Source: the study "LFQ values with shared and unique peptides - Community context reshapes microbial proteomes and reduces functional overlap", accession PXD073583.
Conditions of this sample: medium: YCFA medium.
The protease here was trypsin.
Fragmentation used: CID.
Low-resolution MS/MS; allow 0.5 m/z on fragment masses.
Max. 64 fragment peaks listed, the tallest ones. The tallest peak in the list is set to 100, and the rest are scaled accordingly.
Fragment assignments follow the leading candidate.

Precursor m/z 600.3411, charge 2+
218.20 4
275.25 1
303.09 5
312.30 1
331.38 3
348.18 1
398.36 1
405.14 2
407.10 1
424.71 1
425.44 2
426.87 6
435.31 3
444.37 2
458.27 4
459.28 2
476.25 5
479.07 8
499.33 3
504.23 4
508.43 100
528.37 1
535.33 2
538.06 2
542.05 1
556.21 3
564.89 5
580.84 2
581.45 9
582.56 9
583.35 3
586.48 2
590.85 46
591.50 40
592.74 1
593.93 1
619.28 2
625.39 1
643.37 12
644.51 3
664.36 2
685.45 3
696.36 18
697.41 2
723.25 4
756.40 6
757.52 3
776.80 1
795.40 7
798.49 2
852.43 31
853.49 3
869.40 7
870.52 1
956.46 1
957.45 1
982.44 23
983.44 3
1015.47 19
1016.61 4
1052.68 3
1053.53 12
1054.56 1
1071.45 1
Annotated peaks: 218.20 -> y2 | 405.14 -> b4 | 426.87 -> y8++ | 444.37 -> y4 | 476.25 -> a5 | 504.23 -> b5 | 508.43 -> y9++ | 564.89 -> y10++ | 581.45 -> y5 | 590.85 -> precursor-H2O++ | 619.28 -> b6 | 696.36 -> y6 | 697.41 -> y6 isotope | 756.40 -> b7 | 757.52 -> b7 isotope | 795.40 -> y7 | 852.43 -> y8 | 853.49 -> y8 isotope | 869.40 -> b8 | 870.52 -> b8 isotope | 982.44 -> b9 | 983.44 -> b9 isotope | 1015.47 -> y9 | 1016.61 -> y9 isotope | 1053.53 -> b10 | 1054.56 -> b10 isotope
Rank 1: ALYGVDHLIAK
Reliability: confident
Chemical formula: C56H90N14O15 | Bonds covered: 10 of 10 | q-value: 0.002 | Taxon: Butyrivibrio fibrisolvens | Measured neutral mass: 1198.668 Da | Termini: one end was not made by the enzyme | Residues the ladder does not order: none